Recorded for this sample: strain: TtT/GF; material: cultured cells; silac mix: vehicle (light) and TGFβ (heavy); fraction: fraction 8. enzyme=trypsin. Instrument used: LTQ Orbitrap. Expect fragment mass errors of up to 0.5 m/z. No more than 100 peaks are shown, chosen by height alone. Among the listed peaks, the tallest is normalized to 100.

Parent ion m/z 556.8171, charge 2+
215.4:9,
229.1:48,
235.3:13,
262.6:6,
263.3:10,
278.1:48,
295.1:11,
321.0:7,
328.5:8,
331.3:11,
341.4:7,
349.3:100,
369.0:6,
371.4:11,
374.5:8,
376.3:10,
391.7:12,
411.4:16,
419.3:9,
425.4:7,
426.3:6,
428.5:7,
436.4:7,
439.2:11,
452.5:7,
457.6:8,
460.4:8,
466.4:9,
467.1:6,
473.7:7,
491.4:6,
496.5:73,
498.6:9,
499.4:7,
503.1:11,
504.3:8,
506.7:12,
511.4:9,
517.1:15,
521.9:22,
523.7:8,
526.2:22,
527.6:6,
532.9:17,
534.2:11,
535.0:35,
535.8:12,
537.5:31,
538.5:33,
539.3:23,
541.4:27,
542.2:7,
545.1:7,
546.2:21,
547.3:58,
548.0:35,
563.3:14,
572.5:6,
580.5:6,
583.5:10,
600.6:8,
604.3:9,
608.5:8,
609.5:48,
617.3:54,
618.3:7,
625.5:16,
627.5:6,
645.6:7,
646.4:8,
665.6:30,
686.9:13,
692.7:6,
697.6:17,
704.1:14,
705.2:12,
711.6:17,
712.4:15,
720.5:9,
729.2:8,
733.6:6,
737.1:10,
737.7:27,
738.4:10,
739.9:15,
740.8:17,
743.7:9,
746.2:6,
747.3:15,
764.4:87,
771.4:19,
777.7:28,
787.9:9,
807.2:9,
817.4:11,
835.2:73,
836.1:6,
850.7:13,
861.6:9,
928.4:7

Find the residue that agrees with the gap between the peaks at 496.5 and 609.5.
Gap 113.0: leucine or isoleucine (L/I), residue mass 113.1.

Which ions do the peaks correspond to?
278.1 is y2+ +PR(+6.02), 349.3 is y3+ +A, 496.5 is y4+ +F, 609.5 is y5+ +L, 850.7 is y7+ +LQ, 263.3 is b2+ +DF, 376.3 is b3+ +L, 617.3 is b5+ +QL, 764.4 is b6+ +F, 331.3 is y3-H2O+, 746.2 is b6-H2O+, 747.3 is b6-NH3+, 817.4 is b7-H2O+, 235.3 is a2+, 548.0 is p-H2O++, 618.3 is b5+ iso1

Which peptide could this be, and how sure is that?
DFLQLFAPR(+6.02)
Assignment confidence: high

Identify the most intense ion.
m/z 349.3 is y3+: the last 3 residues (APR), charge 1+.